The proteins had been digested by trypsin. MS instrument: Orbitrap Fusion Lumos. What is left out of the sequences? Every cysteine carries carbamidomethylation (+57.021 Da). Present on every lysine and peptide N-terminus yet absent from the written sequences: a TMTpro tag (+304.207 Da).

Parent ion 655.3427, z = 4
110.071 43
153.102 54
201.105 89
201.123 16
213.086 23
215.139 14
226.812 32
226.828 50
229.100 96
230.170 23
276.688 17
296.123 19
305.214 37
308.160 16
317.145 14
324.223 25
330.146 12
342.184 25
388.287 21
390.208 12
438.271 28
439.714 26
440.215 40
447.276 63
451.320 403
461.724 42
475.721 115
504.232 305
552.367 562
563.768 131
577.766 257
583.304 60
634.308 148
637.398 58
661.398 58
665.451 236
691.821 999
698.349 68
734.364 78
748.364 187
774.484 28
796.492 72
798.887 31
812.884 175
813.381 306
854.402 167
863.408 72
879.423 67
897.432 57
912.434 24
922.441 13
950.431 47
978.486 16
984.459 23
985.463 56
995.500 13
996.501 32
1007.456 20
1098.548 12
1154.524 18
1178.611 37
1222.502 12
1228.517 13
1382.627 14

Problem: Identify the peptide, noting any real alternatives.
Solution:
1) FMDDHGFLDIETPMLTK, 99%

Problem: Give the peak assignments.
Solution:
- 110.07: immonium H
- 201.11: internal-PM-CO
- 215.14: internal-LT
- 229.10: internal-PM
- 276.69: y2++
- 305.21: intact tag
- 324.22: y3-H2O++
- 330.15: internal-TPM
- 342.18: internal-PML
- 438.27: y5-H2O++
- 447.28: y5++
- 451.32: y1
- 475.72: b5++
- 504.23: b6++
- 552.37: y2
- 577.77: b7++
- 634.31: b8++
- 665.45: y3
- 691.82: b9++
- 698.35: b3
- 748.36: b10++
- 796.49: y4
- 812.88: b11++
- 813.38: b4
- 854.40: b12-H2O++
- 863.41: b12++
- 922.44: a5
- 950.43: b5
- 1007.46: b6
- 1154.52: b7
- 1382.63: b9

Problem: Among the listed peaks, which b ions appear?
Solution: b3, b4, b5, b6, b7, b8, b9, b10, b11 and b12.

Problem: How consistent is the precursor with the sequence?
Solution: m/z calculated: 655.3427. Resulting error: 0.0 ppm.

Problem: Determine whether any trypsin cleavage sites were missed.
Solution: No missed sites.

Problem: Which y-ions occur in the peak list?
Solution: y1, y2, y3, y4 and y5.